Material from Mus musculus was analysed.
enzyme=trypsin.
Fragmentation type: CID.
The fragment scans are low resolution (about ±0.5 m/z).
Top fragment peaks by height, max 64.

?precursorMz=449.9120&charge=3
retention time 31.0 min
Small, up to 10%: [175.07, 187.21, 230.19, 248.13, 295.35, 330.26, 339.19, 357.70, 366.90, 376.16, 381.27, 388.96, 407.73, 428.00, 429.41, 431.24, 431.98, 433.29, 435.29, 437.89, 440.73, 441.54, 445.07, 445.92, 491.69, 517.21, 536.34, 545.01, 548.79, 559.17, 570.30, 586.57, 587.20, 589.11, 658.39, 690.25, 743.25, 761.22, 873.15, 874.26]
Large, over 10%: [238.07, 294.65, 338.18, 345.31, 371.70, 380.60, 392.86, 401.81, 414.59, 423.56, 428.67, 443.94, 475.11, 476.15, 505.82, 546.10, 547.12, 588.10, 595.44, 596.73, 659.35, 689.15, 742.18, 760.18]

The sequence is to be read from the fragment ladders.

Precursor neutral mass is 1346.714 Da (m/z 449.9120, charge state 3+).

With water plus a proton (19.018) as the starting point, the y ladder from the C-terminus reads:
y1 175.07: +156.05 = R
y2 338.18: +163.11 = Y
y3 475.11: +136.93 = H
y4 588.10: +112.99 = L/I
y5 689.15: +101.05 = T
Intact peptide (MH+) less the final y ion: 658.57 = a gap that this step does not resolve

b ions read from the N-terminal end; the starting point is a proton (1.007):
b 431.24: +430.23 = tentatively N + S, after taking off the terminal +229.16, order unknown
b 546.10: +114.86 = D
b 659.35: +113.25 = L/I
b 760.18: +100.83 = T
b 873.15: +112.97 = L/I
End of the b ladder to MH+ - H2O: 456.56 = tentatively K(+229.16) + V, order unknown

Together the steps give (430.23 Da)DLTLHYR, with each open stretch written as its mass. Leu and Ile weigh the same, so both are written L.

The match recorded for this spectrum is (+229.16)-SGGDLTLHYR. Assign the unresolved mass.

(+229.16)-SGG accounts for the 430.23 gap (calc. 430.238).
Total: 1346.715 Da calculated, 1346.714 Da from the precursor.

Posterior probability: 99%
Assignments: 401.81 (y6^2), 443.94 (parent-H2O^3), 546.10 (b4), 475.11 (y3), 588.10 (y4), 659.35 (b5), 345.31 (y5^2), 505.82 (b8^2), 380.60 (b6^2), 371.70 (b6-H2O^2), 338.18 (y2), 689.15 (y5), 294.65 (y4^2), 760.18 (b6), 742.18 (b6-H2O), 238.07 (y3^2), 547.12 (b4 M+1), 476.15 (y3 M+1), 589.11 (y4 M+1), 873.15 (b7), 761.22 (b6 M+1), 690.25 (y5 M+1), 431.24 (b3), 743.25 (b6-H2O M+1), 587.20 (b9^2), 175.07 (y1), 874.26 (b7 M+1)